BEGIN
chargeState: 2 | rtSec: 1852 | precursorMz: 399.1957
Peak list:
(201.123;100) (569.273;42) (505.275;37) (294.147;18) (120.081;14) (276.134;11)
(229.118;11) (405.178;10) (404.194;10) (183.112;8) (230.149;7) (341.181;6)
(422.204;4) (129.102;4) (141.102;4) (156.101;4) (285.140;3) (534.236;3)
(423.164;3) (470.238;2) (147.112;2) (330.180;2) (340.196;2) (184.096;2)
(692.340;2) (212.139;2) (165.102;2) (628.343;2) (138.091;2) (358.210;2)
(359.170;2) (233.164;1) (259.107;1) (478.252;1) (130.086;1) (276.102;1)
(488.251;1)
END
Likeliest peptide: DLFQM(ox)K
Certainty: probable, 95%
Bond coverage: 4 of 5
Protein: Uridine-cytidine kinase 2 (UCK2, Q9BZX2)
Position in protein: 147-152
Protein's organism: Homo sapiens
Observed mass: 796.377 Da
Order taken from the database: D1-L2
Marked peaks: Imm-F (120.081) | y1-H2O (129.102) | y1-NH3 (130.086) | y1 (147.112) | a2 (201.123) | b2 (229.118) | y2-CH4SO (230.149) | internal QM(ox) (276.102) | internal FQ (276.134) | y4^2 (285.140) | y2 (294.147) | y3-CH4SO (358.210) | y3-H2O (404.194) | y3-NH3 (405.178) | y3 (422.204) | y4-CH4SO (505.275) | y4 (569.273)

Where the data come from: Source species: Homo sapiens. Digest: trypsin. Fragmentation was done with HCD.